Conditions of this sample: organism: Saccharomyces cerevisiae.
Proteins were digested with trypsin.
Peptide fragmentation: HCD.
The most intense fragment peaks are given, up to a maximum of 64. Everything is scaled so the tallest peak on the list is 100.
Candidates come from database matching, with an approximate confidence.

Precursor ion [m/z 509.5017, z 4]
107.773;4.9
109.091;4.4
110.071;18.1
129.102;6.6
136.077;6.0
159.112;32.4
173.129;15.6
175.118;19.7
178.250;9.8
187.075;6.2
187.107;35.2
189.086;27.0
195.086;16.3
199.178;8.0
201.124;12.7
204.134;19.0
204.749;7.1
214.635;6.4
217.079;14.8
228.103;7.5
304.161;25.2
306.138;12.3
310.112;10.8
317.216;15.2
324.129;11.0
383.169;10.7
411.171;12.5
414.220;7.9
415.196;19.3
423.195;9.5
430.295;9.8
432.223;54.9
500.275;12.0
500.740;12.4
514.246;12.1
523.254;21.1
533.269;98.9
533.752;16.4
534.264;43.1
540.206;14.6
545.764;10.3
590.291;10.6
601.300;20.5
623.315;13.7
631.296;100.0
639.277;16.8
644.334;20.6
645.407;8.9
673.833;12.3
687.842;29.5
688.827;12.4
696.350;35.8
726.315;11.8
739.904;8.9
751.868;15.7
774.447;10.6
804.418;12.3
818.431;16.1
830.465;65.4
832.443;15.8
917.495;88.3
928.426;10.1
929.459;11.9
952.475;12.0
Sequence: SEGHEVSILHGDLQTQER (very strong, 99%)
PTMs: none
Elemental formula: C84H135N27O32
Theoretical neutral mass: 2033.9766 Da
Precursor mass error: +0.5 ppm
Matched intensity: 49%
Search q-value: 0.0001
Observed mass: 2033.978 Da
Order not fixed by the main ion series: S1-E2, G3-E5, H10-D12
Peak assignments: 110.071 (immonium H) | 159.112 (VS-28 internal) | 173.129 (SI-28 internal) | 175.118 (y1) | 187.107 (VS internal) | 189.086 (a2) | 201.124 (SI internal) | 217.079 (b2) | 304.161 (y2) | 324.129 (EGH internal) | 415.196 (y3-17) | 432.223 (y3) | 533.269 (y4) | 533.752 (y9-17^2) | 540.206 (b5) | 590.291 (y10-17^2) | 631.296 (b12^2) | 639.277 (b6) | 687.842 (b13^2) | 726.315 (b7) | 751.868 (b14^2) | 804.418 (y14-17^2) | 952.475 (b9)